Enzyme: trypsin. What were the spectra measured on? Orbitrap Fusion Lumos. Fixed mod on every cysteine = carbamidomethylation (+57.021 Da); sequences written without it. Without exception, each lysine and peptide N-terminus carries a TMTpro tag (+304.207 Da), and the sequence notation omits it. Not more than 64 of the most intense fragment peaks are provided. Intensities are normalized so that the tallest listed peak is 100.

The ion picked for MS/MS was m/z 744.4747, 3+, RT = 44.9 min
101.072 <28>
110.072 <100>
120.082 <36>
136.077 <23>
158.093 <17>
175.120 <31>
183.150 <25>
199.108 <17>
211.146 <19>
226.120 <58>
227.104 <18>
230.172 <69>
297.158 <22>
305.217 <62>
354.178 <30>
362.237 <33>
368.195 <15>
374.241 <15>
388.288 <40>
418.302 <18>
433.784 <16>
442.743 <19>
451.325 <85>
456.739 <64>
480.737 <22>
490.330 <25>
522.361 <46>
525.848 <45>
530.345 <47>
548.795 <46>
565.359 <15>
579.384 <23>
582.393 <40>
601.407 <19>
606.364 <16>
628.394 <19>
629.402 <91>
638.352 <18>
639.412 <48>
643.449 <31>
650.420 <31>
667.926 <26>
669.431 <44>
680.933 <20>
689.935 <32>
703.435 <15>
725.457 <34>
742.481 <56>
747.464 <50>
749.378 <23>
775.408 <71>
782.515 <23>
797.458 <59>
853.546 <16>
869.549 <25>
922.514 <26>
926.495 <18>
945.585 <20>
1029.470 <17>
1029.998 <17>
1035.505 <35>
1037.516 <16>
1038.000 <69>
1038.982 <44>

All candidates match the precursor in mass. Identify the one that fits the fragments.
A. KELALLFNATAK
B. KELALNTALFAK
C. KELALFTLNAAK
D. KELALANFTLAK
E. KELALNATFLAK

Answer: B

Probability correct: 0.99
Peak assignments: F immonium at 120.082; cleaved tag at 305.217; b2++ at 433.784; y1 at 451.325; b3++ at 490.330; y2 at 522.361; b4++ at 525.848; b5++ at 582.393; b6++ at 639.412; y3 at 669.431; b7-H2O++ at 680.933; b7++ at 689.935; b8++ at 725.457; y4 at 782.515; y5 at 853.546